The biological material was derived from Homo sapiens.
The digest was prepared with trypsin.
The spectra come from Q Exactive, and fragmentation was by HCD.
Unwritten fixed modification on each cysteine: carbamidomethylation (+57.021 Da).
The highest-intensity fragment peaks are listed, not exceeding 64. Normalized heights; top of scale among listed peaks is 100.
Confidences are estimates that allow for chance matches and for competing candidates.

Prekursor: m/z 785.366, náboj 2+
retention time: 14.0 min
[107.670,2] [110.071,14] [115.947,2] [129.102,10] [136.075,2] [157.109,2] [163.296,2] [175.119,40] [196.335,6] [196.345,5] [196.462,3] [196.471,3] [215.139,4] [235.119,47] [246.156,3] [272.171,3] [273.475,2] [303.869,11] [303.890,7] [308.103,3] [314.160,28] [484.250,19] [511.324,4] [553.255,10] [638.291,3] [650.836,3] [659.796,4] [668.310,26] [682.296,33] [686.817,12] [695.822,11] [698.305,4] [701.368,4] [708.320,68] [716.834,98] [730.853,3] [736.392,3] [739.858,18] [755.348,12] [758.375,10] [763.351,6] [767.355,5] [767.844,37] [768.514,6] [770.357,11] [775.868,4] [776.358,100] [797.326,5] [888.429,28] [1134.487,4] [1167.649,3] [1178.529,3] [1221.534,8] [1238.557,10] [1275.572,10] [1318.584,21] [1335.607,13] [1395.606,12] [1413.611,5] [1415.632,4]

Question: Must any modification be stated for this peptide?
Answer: The answer is no.

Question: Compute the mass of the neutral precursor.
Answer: It comes to 1568.717 Da, via (m/z − 1.00728) × 2.

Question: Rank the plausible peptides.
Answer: HPPSPTRDECFAR (very strong)

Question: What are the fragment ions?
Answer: precursor-H2O++ (776.358) | y12++ (716.834) | y12-NH3++ (708.320) | b2 (235.119) | y1 (175.119) | y5 (682.296) | b8 (888.429) | b3-H2O (314.160) | y11++ (668.310) | y11-NH3 (1318.584) | imm H (110.071) | y11 (1335.607) | b12 (1395.606) | y4 (553.255) | y10 (1238.557) | y10-NH3 (1221.534) | y6 (797.326) | y12-NH3 (1415.632) | y9-NH3 (1134.487) | b12++ (698.305) | y11-NH3++ (659.796) | y2 (246.156) | int CF (308.103) | y1-H2O (157.109)

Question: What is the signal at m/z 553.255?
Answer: It is y4 at m/z 553.255: the last 4 residues (CFAR), charge 1+.